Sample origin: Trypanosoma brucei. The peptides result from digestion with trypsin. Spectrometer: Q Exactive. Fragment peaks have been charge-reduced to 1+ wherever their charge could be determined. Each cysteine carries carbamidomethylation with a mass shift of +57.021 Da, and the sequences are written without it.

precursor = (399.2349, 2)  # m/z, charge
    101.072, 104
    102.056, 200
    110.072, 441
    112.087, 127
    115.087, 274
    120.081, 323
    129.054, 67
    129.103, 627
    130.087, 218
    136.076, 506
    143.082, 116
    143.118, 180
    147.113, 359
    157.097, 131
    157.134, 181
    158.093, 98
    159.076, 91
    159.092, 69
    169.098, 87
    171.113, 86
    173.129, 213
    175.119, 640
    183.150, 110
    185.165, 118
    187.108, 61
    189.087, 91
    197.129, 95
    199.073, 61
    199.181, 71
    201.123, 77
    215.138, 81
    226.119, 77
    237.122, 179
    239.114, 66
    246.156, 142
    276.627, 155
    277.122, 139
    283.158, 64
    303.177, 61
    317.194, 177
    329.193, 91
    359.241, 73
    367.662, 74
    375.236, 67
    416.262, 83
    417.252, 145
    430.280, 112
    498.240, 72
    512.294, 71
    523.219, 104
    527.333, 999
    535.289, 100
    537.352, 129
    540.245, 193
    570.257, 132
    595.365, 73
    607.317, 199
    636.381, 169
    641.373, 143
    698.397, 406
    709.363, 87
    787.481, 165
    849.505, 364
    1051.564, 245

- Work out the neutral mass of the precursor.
  That works out to 796.455 Da: (m/z − 1.00728) × 2.

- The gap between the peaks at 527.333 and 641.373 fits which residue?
  The observed gap, 114.040, agrees with the residue mass of asparagine (N), 114.043.

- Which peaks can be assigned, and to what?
  112.087 Imm-R-NH3
129.103 a2+
157.097 b2+
158.093 y1-NH3+
175.119 y1+
246.156 y2+
317.194 y3+
430.280 y4+
527.333 y5+
535.289 b6-NH3+
641.373 y6+
698.397 y7+

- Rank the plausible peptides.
  1. VGNPIAAR [0.99]

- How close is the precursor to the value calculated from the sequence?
  A theoretical m/z of 399.2350 puts the error at -0.4 ppm.

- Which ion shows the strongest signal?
  That peak, m/z 527.333, is y5+: the last 5 residues (PIAAR), charge 1+.

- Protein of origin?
  ATP-dependent RNA helicase, putative (Tb04.1D20.850, Q57XZ3), residues 147 to 154.

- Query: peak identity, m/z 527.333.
  Ion: y5+. m/z: 527.333. Corresponds to the last 5 residues (PIAAR), charge 1+.